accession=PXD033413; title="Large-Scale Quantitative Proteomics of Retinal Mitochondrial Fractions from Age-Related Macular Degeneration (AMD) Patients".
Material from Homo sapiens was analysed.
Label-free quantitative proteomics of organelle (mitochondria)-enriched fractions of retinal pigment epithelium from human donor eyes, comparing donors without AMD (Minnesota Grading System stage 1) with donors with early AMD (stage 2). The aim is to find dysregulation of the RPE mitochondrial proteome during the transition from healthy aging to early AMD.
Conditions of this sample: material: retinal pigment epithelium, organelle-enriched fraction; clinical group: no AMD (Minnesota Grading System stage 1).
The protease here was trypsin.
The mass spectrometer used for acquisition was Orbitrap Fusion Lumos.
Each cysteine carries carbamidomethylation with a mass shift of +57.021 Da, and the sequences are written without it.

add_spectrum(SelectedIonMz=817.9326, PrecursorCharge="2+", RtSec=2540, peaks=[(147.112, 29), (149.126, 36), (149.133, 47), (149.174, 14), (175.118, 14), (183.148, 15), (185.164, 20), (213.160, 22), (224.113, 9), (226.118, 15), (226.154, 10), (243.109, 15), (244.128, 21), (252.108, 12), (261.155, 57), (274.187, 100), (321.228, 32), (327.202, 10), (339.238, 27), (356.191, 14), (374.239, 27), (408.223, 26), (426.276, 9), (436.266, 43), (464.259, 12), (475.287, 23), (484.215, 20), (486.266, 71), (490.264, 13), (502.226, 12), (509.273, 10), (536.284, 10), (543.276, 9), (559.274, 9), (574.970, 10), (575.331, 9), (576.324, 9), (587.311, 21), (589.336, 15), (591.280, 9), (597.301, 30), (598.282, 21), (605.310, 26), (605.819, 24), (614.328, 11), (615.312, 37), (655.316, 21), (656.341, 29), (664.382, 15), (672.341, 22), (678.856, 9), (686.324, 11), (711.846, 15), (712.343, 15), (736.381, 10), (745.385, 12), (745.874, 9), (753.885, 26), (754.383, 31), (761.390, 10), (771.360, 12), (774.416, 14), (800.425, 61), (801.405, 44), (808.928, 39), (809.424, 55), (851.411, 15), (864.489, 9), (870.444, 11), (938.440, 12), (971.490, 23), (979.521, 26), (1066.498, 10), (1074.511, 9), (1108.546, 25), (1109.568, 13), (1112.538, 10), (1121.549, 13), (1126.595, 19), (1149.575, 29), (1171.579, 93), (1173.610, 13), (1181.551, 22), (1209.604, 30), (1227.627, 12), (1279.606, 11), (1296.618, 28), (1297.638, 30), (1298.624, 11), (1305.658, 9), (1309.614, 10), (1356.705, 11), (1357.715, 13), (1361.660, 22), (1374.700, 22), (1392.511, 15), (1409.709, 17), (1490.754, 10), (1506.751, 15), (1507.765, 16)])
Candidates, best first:
1) KPISTHTVDFTFNK - 0.99
Modifications: none | Formula: C75H115N19O22 | Precursor mass error: +2.6 ppm | Protein match: Integrin beta-5 (ITGB5, P18084) | Residues: 776-789 | Measured neutral mass: 1633.851 Da | Stretches of unproven order: none
Annotated peaks:
| m/z | ion |
|---|---|
| 261.16 | y2 |
| 809.42 | parent-NH3^2 |
| 808.93 | parent-H2O^2 |
| 321.23 | b3-H2O |
| 754.38 | y13^2 iso1 |
| 1209.60 | y10 |
| 147.11 | y1 |
| 656.34 | y5 |
| 1296.62 | y11 |
| 339.24 | b3 |
| 408.22 | y3 |
| 979.52 | b9 |
| 605.31 | y10^2 |
| 753.89 | y13^2 |
| 1108.55 | y9 |
| 605.82 | b11-NH3^2 |
| 971.49 | y8 |
| 1374.70 | b12 |
| 244.13 | y2-NH3 |
| 1126.60 | b10 |
| 1409.71 | y12 |
| 1507.77 | y13 iso1 |
| 664.38 | b6 |
| 1506.75 | y13 |
| 490.26 | b9^2 |
| 1109.57 | b10-NH3 |
| 1357.72 | b12-H2O iso1 |
| 1227.63 | b11 |
| 771.36 | y6 |
| 870.44 | y7 |
| 614.33 | b11^2 |
| 1356.71 | b12-H2O |
| 1279.61 | y11-NH3 |
| 226.15 | b2 |
| 509.27 | y4 |
| 536.28 | internal-PISTH |
| 678.86 | b12-H2O^2 |
| 426.28 | b4 |
| 864.49 | b8 |